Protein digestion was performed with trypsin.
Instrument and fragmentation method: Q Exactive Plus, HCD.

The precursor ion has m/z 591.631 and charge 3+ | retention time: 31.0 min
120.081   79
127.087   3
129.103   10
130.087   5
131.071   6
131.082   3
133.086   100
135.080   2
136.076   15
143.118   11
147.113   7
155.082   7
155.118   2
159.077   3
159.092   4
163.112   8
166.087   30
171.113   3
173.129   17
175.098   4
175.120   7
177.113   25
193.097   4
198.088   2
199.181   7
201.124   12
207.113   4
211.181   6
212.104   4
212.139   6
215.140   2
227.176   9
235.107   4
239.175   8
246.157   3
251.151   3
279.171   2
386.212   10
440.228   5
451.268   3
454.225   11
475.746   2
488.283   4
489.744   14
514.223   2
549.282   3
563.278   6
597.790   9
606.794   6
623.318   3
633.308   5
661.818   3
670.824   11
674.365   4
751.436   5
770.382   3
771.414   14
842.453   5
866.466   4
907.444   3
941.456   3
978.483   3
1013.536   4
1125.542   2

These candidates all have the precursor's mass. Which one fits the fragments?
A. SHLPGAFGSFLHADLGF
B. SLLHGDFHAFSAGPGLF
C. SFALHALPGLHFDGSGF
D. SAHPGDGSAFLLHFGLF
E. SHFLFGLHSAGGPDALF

B. The b and y ions that match come to 1 for A, 16 for B, 2 for C, 3 for D and 3 for E.

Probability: 99%
Assignments:
m/z 120.08: immonium F
m/z 166.09: y1
m/z 173.13: a2
m/z 489.74: b9^2
m/z 201.12: b2
m/z 454.23: b8^2
m/z 670.82: b13^2
m/z 597.79: b11-H2O^2
m/z 563.28: b10^2
m/z 606.79: b11^2
m/z 633.31: y12^2
m/z 212.10: int. GPG
m/z 623.32: b6
m/z 451.27: b4
m/z 907.44: b8
m/z 978.48: b9
m/z 770.38: b7
m/z 661.82: y13^2
m/z 1125.54: b10
m/z 279.17: y2